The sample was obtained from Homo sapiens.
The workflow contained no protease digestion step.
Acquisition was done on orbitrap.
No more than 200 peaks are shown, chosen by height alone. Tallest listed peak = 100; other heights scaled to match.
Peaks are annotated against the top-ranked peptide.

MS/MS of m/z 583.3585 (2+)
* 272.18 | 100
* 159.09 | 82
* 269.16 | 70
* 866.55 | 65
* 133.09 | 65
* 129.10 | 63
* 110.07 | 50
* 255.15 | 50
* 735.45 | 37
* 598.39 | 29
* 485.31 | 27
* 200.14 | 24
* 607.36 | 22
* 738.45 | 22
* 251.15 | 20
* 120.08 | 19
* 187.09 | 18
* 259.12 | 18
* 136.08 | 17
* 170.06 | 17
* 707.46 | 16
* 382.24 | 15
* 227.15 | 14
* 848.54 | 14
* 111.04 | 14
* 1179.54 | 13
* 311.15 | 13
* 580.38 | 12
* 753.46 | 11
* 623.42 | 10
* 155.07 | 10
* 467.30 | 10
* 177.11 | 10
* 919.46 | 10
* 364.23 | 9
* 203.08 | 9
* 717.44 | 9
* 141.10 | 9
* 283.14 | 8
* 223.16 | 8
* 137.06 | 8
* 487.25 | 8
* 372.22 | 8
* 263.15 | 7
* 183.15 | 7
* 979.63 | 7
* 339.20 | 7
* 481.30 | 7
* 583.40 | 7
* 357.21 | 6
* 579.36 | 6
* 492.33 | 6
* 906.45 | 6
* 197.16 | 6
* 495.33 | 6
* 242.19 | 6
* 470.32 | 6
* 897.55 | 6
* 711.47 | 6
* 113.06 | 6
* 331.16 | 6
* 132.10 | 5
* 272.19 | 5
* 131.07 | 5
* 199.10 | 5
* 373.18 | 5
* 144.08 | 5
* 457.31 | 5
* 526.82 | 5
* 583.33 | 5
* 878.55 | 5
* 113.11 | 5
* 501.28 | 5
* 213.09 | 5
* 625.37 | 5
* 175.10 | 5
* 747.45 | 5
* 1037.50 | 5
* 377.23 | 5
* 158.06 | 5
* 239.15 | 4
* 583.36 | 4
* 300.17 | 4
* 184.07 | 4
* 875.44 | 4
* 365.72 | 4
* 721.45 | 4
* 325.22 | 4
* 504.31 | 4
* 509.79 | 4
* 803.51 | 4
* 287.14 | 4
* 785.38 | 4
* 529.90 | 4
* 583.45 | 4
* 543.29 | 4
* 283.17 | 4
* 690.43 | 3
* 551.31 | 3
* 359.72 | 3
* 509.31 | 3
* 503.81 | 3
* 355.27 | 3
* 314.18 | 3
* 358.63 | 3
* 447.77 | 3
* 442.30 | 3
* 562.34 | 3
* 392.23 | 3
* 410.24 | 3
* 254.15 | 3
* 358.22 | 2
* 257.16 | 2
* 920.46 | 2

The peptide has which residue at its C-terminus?
Leucine or isoleucine, i.e. L/I.

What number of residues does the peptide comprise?
It has 9 residues.

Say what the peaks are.
132.10: y1 +I
269.16: y2 +H
382.24: y3 +L
495.33: y4 +L
623.42: y5 +K
738.45: y6 +D
866.55: y7 +K
979.63: y8 +I
300.17: b2 +WI
543.29: b4 +KD
897.55: b7 +KLL
251.15: y2-H2O
364.23: y3-H2O
848.54: y7-H2O
272.18: a2
583.36: prec²⁺
355.27: int(KLL)
357.21: int(IKD)
372.22: int(KDK)
485.31: int(IKDK)
492.33: int(KLLH)
110.07: imm H
159.09: imm W
358.22: int(IKD) iso1

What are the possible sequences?
WIKDKLLHI - very strong, 99%